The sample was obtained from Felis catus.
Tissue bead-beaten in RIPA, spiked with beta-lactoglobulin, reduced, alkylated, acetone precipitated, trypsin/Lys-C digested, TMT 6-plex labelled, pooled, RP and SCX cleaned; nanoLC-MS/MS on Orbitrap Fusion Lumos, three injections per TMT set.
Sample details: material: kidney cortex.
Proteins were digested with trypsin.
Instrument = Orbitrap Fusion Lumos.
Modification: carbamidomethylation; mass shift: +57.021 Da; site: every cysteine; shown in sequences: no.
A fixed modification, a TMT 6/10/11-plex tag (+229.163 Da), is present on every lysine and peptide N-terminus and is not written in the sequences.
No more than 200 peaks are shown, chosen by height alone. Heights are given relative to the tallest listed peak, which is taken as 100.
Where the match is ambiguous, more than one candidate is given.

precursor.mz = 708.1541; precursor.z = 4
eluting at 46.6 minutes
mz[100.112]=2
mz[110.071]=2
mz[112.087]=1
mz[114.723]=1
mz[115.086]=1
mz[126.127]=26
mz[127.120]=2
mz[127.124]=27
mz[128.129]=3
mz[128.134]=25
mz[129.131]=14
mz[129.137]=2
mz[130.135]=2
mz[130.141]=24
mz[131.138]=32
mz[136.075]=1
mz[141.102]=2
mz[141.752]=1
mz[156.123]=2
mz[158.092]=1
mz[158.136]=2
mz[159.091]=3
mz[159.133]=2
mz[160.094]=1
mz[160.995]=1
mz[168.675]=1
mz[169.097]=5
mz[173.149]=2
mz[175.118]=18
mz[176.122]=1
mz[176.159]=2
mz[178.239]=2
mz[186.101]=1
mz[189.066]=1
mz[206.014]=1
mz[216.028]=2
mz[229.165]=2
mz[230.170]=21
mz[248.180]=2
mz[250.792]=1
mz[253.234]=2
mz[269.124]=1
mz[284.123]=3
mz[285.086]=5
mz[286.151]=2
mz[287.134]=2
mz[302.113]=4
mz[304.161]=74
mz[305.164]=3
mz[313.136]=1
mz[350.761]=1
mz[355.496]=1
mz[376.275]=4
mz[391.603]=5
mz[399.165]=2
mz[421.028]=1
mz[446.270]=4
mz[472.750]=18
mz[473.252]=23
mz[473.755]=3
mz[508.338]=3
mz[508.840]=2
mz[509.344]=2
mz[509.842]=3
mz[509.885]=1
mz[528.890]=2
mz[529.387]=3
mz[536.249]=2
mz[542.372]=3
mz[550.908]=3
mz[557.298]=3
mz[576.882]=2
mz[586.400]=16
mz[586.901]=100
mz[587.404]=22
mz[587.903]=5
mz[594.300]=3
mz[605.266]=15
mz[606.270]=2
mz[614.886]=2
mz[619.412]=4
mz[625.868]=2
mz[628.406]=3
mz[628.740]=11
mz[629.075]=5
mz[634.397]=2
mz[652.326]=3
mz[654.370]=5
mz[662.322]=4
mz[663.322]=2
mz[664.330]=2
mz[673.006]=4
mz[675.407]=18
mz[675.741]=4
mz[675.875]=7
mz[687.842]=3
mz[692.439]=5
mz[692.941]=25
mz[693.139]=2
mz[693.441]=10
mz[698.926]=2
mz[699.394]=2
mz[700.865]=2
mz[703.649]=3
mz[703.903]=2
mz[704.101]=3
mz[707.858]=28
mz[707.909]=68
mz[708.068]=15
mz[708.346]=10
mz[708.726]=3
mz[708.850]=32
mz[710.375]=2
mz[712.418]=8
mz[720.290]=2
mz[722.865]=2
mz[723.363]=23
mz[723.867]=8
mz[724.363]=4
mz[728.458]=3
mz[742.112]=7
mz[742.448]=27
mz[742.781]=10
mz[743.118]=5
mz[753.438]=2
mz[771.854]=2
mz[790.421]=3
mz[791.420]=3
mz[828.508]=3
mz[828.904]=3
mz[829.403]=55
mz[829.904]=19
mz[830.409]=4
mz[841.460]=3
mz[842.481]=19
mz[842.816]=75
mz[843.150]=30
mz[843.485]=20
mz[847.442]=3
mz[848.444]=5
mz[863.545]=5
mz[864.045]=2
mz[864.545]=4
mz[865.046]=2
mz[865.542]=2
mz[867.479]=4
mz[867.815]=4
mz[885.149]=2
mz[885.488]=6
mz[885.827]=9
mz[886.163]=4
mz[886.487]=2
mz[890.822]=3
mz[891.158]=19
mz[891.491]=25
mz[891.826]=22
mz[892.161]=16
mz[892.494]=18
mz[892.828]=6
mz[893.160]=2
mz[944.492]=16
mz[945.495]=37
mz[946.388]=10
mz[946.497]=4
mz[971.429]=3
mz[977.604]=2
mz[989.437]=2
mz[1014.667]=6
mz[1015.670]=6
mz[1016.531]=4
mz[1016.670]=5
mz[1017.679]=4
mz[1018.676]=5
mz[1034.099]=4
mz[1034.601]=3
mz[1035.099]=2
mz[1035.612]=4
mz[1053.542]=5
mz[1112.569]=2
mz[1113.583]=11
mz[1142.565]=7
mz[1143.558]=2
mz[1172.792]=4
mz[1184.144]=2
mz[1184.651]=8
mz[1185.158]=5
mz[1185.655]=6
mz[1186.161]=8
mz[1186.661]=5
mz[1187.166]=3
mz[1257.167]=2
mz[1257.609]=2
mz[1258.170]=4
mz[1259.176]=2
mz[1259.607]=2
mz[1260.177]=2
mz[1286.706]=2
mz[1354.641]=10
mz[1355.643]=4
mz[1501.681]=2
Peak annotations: 112.09: immonium R-NH3; 126.13: reporter; 127.12: reporter; 127.12: reporter; 128.13: reporter; 128.13: reporter; 129.13: reporter; 129.14: reporter; 130.14: reporter; 130.14: reporter; 131.14: reporter; 158.09: y1-NH3; 159.09: immonium W; 175.12: y1; 176.12: y1 isotope; 230.17: tag ion; 284.12: int. PDA; 286.15: y2-H2O; 287.13: y2-NH3; 302.11: int. DW; 304.16: y2; 305.16: y2 isotope; 350.76: b2++; 391.60: b4+++; 529.39: b3++; 586.90: b4++; 587.40: b4++ isotope; 587.90: b4++ 2nd isotope; 605.27: y4; 606.27: y4 isotope; 628.74: b9+++; 629.08: b9+++ isotope; 652.33: y8++; 687.84: y9++; 692.94: b6++; 693.44: b6++ isotope; 703.65: p-H2O++++; 703.90: p-H2O++++ isotope; 704.10: b11+++; 712.42: int. PDAAK; 720.29: y5; 723.36: y10++; 723.87: y10++ isotope; 724.36: y10++ 2nd isotope; 728.46: b7++; 742.45: b12+++; 742.78: b12+++ isotope; 743.12: b12+++ 2nd isotope; 829.40: y12++; 829.90: y12++ isotope; 830.41: y12++ 2nd isotope; 842.82: b14+++; 843.15: b14+++ isotope; 843.49: b14+++ 2nd isotope; 946.39: y7; 1113.58: y15-NH3++; 1172.79: b4
Top hit: KIKDPDAAKPEDWDER
Assignment confidence: 99%
Other contenders: none found
Modified residues: only the fixed ones | Chemical formula: C115[13C]16H209N27[15N]4O37 | Theoretical neutral mass: 2828.5844 Da | Precursor error: +1.0 ppm | From protein: Calreticulin (CALR, A0ABI8ARZ6) | Residues: 207-222 | Order not shown by the fragments: K1-I2, P5-D6, P10-E11, W13-D14